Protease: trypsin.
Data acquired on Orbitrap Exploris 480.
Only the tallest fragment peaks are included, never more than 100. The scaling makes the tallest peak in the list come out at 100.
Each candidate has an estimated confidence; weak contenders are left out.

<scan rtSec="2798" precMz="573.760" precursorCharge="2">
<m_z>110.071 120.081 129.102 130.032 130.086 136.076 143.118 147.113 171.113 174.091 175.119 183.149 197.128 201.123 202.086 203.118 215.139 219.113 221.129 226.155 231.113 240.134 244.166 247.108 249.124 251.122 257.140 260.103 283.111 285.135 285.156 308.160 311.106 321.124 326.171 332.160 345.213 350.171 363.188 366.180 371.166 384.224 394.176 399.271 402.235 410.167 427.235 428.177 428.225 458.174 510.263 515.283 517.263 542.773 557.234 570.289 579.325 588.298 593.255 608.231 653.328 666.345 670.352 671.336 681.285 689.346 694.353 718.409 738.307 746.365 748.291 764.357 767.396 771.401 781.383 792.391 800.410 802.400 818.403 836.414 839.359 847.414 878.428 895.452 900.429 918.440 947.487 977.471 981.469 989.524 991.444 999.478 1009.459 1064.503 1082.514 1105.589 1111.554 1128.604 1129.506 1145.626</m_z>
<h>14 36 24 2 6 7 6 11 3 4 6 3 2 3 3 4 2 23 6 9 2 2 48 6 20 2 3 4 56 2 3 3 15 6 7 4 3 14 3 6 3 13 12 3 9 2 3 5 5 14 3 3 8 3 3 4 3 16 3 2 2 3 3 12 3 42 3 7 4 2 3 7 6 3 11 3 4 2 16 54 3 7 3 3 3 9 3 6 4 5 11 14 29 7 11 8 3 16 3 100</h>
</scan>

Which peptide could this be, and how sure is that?
  M[Oxidation]YFTADGTPK: near certain

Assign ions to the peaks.
| m/z | ion |
|---|---|
| 147.113 | y1 +K |
| 244.166 | y2 +P |
| 345.213 | y3 +T |
| 402.235 | y4 +G |
| 517.263 | y5 +D |
| 588.298 | y6 +A |
| 689.346 | y7 +T |
| 836.414 | y8 +F |
| 999.478 | y9 +Y |
| 311.106 | b2 +M[Oxidation]Y |
| 458.174 | b3 +F |
| 129.102 | y1-18 |
| 130.086 | y1-17 |
| 226.155 | y2-18 |
| 384.224 | y4-18 |
| 570.289 | y6-18 |
| 671.336 | y7-18 |
| 818.403 | y8-18 |
| 981.469 | y9-18 |
| 247.108 | b2-64 |
| 394.176 | b3-64 |
| 681.285 | b6-64 |
| 738.307 | b7-64 |
| 839.359 | b8-64 |
| 283.111 | a2 |
| 221.129 | int FT-28 |
| 231.113 | int FT-18 |
| 249.124 | int FT |
| 120.081 | imm F |
| 136.076 | imm Y |

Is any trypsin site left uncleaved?
Zero.

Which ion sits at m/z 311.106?
m/z 311.106: b2, the first 2 residues (MY), charge 1+.

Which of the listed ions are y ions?
y1, y2, y3, y4, y5, y6, y7, y8 and y9.